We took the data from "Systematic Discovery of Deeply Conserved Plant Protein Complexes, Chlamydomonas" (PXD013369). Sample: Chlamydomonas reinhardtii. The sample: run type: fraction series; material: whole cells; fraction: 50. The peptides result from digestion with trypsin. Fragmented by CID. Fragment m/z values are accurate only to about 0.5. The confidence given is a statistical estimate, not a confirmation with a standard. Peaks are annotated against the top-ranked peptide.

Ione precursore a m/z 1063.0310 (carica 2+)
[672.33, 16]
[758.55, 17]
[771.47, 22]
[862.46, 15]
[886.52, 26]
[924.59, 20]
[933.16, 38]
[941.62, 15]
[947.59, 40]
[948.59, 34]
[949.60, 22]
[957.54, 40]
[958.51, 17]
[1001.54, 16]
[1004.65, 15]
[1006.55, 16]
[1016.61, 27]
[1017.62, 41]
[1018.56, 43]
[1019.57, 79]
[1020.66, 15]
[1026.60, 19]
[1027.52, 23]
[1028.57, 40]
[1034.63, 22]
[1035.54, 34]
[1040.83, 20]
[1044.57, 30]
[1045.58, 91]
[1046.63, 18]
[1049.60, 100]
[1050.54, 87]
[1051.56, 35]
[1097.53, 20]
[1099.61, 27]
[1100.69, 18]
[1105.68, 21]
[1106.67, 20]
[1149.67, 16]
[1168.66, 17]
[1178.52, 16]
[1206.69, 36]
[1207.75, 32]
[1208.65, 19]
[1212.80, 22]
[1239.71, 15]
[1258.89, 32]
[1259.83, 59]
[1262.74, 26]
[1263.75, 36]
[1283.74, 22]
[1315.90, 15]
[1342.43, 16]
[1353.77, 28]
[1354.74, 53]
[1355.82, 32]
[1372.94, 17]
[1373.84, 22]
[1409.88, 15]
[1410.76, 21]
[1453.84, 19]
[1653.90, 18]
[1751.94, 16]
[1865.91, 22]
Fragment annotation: [(758.55, "y7"), (886.52, "y8"), (957.54, "y9"), (1028.57, "y10"), (1099.61, "y11"), (1212.80, "y12"), (1283.74, "y13"), (1354.74, "y14"), (1027.52, "y23 2+"), (771.47, "b10"), (1026.60, "b13"), (1097.53, "b14"), (1168.66, "b15"), (1239.71, "b16"), (1751.94, "b21"), (672.33, "a9"), (1410.76, "a18"), (958.51, "y9 13C"), (1100.69, "y11 13C"), (1355.82, "y14 13C")]
Assignment: AADGGGEAAAAALAAAQAELAQAR 90%
PTMs: none | Elemental formula: C87H145N29O33 | Error: -4.0 ppm | Intensity explained: 26% | Backbone bonds with an ion: 10 of 23 | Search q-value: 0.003 | Taxon: Chlamydomonas reinhardtii | Observed mass: 2124.047 Da | Specificity: one end was not made by the enzyme | Order not fixed by the main ion series: A2-A10, A18-A21, Q22-R24